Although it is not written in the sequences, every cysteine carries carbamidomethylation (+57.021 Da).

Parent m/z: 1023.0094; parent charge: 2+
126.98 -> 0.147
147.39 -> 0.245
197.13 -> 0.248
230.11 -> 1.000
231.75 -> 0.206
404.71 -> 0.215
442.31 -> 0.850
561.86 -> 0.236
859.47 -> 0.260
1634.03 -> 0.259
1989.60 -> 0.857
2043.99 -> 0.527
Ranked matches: {"TQVGTGYQDHVSQMAPVVK": "about even"}
Neutral mass: 2044.004 Da
Peak labels: 197.13 -> PV internal | 230.11 -> b2 | 442.31 -> y4 | 859.47 -> y8

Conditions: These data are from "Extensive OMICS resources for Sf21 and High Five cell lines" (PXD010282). Species in the dataset: Spodoptera frugiperda and Trichoplusia ni. Experimental condition: strain: High Five; material: cells; extract: tryptic peptides, high pH reversed-phase prefractionated; method: MaxQuant Andromeda peak list, HCD FTMS. Proteins were digested with trypsin. The peak lists were processed by MaxQuant, which moves fragments of known charge to their 1+ m/z.